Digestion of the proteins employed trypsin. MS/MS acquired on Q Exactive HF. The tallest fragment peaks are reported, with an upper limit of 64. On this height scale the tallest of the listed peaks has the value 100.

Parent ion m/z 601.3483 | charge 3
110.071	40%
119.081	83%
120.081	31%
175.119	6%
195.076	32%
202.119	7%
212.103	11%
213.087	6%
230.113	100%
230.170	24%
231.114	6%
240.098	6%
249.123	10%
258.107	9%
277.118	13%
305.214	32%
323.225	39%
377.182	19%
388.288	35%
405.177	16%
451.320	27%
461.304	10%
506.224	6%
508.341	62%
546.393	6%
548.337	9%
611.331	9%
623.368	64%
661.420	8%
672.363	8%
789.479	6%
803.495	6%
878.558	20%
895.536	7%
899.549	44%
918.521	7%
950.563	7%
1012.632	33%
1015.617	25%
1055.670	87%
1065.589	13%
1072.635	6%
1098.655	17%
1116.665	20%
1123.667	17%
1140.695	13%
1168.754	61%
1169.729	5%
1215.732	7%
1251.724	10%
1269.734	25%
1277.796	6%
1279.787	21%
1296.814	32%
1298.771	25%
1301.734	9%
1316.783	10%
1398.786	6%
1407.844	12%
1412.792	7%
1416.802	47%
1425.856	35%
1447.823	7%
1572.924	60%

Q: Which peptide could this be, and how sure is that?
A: TQFEQLK[TMTpro]DGK[TMTpro] (99%)

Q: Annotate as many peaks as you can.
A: 230.113 b_2+ | 1055.670 y_4+ | 623.368 y_3+ | 508.341 y_2+ | 1168.754 y_5+ | 1572.924 y_8+ | 1425.856 y_7+ | 305.214 whole tag | 1296.814 y_6+ | 120.081 F immonium | 451.320 y_1+ | 1279.787 y_6-NH3+ | 377.182 b_3+ | 405.177 internal QFE | 277.118 internal FE | 1407.844 y_7-H2O+ | 212.103 b_2-H2O+ | 249.123 internal FE-CO | 548.337 internal K[TMTpro]D | 258.107 internal EQ | 661.420 internal LK[TMTpro]D | 202.119 a_2+ | 240.098 internal EQ-H2O | 789.479 internal QLK[TMTpro]D | 506.224 b_4+ | 213.087 b_2-NH3+ | 803.495 internal EQLK[TMTpro] | 546.393 internal LK[TMTpro]

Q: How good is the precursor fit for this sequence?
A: The m/z calculates to 601.3483, so the error is 0.0 ppm.

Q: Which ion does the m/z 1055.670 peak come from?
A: m/z 1055.670 represents y_4+, namely the last 4 residues (KDGK), charge 1+.